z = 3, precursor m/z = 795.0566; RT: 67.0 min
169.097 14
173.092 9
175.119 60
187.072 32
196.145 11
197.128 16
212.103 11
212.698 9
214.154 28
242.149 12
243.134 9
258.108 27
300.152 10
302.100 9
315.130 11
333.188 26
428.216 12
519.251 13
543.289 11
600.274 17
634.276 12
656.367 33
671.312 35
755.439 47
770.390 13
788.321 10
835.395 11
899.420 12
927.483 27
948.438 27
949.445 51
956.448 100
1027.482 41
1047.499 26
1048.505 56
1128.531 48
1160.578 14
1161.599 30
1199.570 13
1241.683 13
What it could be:
1. GRVTELVGDEQATAGEVAFYDR 0.99
PTMs: none
Formula: C102H159N29O37
Precursor error: +1.2 ppm
Explained intensity: 60%
Bonds covered: 14 of 21
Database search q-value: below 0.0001
Residues whose order the peaks leave open: G1-E5, G8-D9, E10-Q11, F19-Y20
What each peak is:
956.448  y8
175.119  y1
1128.531  y10
755.439  b7
1027.482  y9
671.312  y5
656.367  b6
187.072  GE internal
258.108  EQ internal
927.483  b9
1047.499  b20++
600.274  y4
770.390  y6
1199.570  y11
899.420  y7
543.289  b5
300.152  EVA internal
302.100  GDE internal
173.092  AT internal
243.134  EL internal

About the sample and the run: Source organism: Microbacterium sp. Sample details: strain: HG3. Peptides were generated by digestion with trypsin. What were the spectra measured on? Q Exactive HF.